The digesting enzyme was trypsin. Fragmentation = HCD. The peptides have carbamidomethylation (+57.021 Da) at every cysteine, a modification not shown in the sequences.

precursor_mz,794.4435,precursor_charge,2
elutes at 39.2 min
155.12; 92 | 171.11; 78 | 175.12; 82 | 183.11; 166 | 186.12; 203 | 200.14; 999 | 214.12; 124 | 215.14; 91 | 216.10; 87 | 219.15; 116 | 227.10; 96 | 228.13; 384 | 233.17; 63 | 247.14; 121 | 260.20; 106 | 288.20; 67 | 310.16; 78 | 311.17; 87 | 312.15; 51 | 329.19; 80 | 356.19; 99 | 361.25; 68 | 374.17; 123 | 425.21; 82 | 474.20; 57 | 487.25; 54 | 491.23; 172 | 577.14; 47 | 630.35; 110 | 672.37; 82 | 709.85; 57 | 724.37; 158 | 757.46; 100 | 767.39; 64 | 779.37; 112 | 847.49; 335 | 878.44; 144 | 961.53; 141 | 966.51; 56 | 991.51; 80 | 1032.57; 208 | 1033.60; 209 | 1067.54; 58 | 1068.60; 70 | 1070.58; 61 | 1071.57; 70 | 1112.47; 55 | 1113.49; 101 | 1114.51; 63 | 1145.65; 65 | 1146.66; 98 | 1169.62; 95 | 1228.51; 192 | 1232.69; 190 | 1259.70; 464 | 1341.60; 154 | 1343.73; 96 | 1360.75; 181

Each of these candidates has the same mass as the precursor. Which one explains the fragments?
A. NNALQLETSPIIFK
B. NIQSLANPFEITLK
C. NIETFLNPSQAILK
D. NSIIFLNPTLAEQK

The peptide is NIQSLANPFEITLK (B). The b and y ion matches total 0 for A, 10 for B, 3 for C and 0 for D.

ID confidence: 99%
Annotated peaks: y2 +LK = 260.20; y3 +T = 361.25; y7 = 847.49; y8 +N = 961.53; y9 +A = 1032.57; y10 +L = 1145.65; y11 +S = 1232.69; y12 +Q = 1360.75; b2 +NI = 228.13; b3 +Q = 356.19; y12-NH3 = 1343.73; y12-NH3^2+ = 672.37; b4-H2O = 425.21; b7-NH3 = 724.37; a2 = 200.14; internal IT = 215.14; internal QS = 216.10; internal PFE = 374.17